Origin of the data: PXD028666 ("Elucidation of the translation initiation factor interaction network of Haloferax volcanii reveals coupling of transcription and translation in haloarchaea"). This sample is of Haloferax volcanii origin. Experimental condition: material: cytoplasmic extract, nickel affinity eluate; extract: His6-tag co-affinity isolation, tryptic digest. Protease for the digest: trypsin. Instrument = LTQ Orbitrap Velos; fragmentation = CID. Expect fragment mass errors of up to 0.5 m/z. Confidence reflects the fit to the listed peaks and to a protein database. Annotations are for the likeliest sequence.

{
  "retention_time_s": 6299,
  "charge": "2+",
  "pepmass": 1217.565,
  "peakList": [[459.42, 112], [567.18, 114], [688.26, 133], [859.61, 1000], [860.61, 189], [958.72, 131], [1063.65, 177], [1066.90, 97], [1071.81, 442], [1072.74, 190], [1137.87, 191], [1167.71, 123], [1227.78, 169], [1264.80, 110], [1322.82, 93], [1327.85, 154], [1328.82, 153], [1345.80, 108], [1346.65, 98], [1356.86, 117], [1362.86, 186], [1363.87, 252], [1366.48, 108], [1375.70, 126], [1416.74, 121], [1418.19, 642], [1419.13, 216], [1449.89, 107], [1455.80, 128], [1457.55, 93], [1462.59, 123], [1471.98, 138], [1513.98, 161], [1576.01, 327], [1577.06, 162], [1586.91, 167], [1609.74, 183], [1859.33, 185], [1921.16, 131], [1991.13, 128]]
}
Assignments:
m/z 459.42: y4
m/z 859.61: y8
m/z 958.72: y9 +V
m/z 1071.81: y10 +L
m/z 1227.78: y12 +GV
m/z 1356.86: y13 +E
m/z 1471.98: y14 +D
m/z 1586.91: y15 +D
m/z 1991.13: y19
m/z 1264.80: b12
m/z 1363.87: b13 +V
m/z 1576.01: b15 +LV
m/z 1345.80: b13-H2O
m/z 860.61: y8 isotope
m/z 1072.74: y10 isotope
m/z 1346.65: b13-H2O isotope
m/z 1577.06: b15 isotope
Peptide call: TTQIAAMMDDEGVLVGNDNNLGR, 99%
Modifications: none | Molecular formula: C98H164N30O38S2 | Intensity explained: 51% | Bond coverage: 10 of 22 | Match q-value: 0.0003 | Precursor neutral mass: 2433.115 Da